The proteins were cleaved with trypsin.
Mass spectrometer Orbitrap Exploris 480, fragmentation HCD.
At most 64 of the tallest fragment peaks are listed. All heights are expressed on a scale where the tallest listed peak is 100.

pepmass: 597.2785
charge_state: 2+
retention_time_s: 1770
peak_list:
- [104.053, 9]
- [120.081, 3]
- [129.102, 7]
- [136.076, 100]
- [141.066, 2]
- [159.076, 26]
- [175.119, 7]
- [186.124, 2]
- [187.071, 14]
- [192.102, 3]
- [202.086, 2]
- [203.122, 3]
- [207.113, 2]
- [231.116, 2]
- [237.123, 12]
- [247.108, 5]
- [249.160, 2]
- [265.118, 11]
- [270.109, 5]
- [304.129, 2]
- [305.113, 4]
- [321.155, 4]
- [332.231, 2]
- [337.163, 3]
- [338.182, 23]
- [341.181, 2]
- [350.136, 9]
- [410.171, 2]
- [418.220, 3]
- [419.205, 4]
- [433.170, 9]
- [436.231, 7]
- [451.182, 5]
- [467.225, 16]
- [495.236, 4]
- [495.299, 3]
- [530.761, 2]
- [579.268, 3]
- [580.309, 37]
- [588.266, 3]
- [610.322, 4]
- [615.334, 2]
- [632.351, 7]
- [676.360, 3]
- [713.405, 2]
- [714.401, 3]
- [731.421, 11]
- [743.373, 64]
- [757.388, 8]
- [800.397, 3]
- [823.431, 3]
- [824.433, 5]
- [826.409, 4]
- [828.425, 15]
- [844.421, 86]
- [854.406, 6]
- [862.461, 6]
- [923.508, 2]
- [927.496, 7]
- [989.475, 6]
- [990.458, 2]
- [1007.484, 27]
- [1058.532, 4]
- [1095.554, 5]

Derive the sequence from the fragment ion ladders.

Taking the precursor at m/z 597.2785 with its charge of 2+, we get a neutral mass of 1192.542 Da.

y ions read from the C-terminal end; the starting point is water plus a proton (19.018):
y1 175.119: +156.101 = R
y2 338.182: +163.063 = Y
y3 467.225: +129.043 = E
y4 580.309: +113.084 = L/I
y5 743.373: +163.064 = Y
y6 844.421: +101.048 = T
y7 1007.484: +163.063 = Y
From the last y ion up to MH+: 186.07 = maybe W, or A + D, or E + G; order not shown

b ions, from the N-terminus, starting at a proton (1.007):
b? 187.071: +186.064 = maybe W, or A + D, or E + G; order not shown
b? 350.136: +163.065 = Y
b? 451.182: +101.046 = T

Together the steps give <186.064>YTYLEYR, with each open stretch written as its mass. L is written for L/I.

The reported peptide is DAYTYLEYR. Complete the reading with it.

DA weighs 186.064, for the gap of 186.064.
Calculated mass 1192.540 Da; observed 1192.542 Da.

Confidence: 99%
Peak assignments: 136.076 [Imm-Y], 159.076 [a2], 175.119 [y1], 187.071 [b2], 237.123 [internal YT-CO], 247.108 [internal YT-H2O], 265.118 [internal YT], 321.155 [y2-NH3], 338.182 [y2], 350.136 [b3], 433.170 [b4-H2O], 451.182 [b4], 467.225 [y3], 495.236 [y7-H2O²⁺], 530.761 [y8-H2O²⁺], 580.309 [y4], 743.373 [y5], 826.409 [y6-H2O], 844.421 [y6], 989.475 [y7-H2O], 990.458 [y7-NH3], 1007.484 [y7]